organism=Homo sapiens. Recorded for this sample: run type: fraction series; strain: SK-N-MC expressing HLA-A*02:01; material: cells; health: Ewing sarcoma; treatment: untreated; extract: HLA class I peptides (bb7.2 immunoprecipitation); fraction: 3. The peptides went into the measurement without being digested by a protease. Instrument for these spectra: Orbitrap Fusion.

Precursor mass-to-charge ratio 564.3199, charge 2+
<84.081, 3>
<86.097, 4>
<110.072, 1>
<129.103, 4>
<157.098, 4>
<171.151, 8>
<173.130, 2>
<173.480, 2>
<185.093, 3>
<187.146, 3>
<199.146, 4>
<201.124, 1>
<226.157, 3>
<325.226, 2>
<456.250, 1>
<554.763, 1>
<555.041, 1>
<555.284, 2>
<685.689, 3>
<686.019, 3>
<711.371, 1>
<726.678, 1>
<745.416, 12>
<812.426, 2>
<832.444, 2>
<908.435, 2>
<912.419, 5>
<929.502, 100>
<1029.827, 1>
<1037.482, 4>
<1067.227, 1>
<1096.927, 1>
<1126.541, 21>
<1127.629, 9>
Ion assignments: imm. K-NH3 at 84.08; internal-PS-CO at 157.10; a2 at 171.15; internal-PS at 185.09; b2 at 199.15; y2-H2O at 201.12; internal-PK at 226.16; internal-PKV at 325.23; y9-H2O²⁺ at 456.25; y7 at 745.42; y8 at 832.44; y9 at 929.50; precursor at 1127.63
Rank 1: VVPSPKVSDTV
Chance of being right: 90%
Mods: none | Theoretical neutral mass: 1126.6234 Da | Error: +1.6 ppm | Intensity explained: 70% | Cleavages seen: 3 of 10 | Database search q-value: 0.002